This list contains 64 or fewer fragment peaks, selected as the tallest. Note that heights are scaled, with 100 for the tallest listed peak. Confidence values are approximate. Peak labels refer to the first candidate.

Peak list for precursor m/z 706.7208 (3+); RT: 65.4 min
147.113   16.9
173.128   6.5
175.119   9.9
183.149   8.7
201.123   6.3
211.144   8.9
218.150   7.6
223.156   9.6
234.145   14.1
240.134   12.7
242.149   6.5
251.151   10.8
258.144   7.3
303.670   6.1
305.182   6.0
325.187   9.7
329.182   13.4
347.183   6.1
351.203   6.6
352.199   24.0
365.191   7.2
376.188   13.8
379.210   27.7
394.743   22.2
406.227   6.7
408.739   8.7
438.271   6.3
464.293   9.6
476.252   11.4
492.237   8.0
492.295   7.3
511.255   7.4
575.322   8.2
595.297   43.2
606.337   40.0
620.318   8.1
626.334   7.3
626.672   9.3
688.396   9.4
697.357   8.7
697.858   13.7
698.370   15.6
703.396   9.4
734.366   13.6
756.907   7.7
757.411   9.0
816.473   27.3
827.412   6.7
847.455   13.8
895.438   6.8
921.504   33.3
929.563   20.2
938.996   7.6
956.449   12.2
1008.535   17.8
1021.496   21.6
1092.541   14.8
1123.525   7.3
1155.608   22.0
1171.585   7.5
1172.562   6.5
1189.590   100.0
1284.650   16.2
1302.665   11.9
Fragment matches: 1189.59: y10, 595.30: y10 2+, 606.34: b5, 379.21: b3, 816.47: b7, 352.20: b6 2+, 1021.50: y8, 929.56: b8, 147.11: y1, 1284.65: y11-H2O, 698.37: internal PAC[Propionamide]LNK, 1092.54: y9, 234.15: y2, 847.46: y7, 734.37: y6, 240.13: internal KE-H2O, 1302.67: y11, 251.15: internal HI, 325.19: internal INP, 223.16: internal HI-CO, 703.40: b6, 626.67: y16 3+ iso1, 757.41: y13 2+ iso1, 211.14: internal PL, 183.15: internal PL-CO, 408.74: b7 2+, 620.32: y5, 492.24: y4, 756.91: y13 2+, 939.00: y16 2+, 1171.59: y10-H2O, 511.26: y8 2+, 492.30: b4, 258.14: internal KE, 626.33: y16 3+, 365.19: internal HIN, 1172.56: y10-NH3, 242.15: b2, 438.27: internal INPL, 303.67: b5 2+
Rank 1: LQHINPLLPAC[Propionamide]LNKEESK
Match probability: 90%
Modifications: propionamide on C11
Precursor error: +4.8 ppm
Bond coverage: 15 of 17
Source protein: Mini-chromosome maintenance complex-binding protein (MCMBP, Q9BTE3)
Residues: 315-332
Protein's organism: Homo sapiens
Residues the ladder does not order: L1-Q2

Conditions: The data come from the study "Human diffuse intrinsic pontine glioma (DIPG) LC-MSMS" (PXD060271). Sample species: Homo sapiens. Whole cell lysates pulled down with anti-Flag affinity gel; eluates run on SDS-PAGE, Coomassie-stained, all bands excised and in-gel digested; LC-MS/MS on Q Exactive HF; proteins searched against human UniProt at 1% FDR. Sample conditions: material: cells; extract: anti-Flag immunoprecipitation. The digestion used trypsin. These are HCD spectra acquired on Q Exactive HF.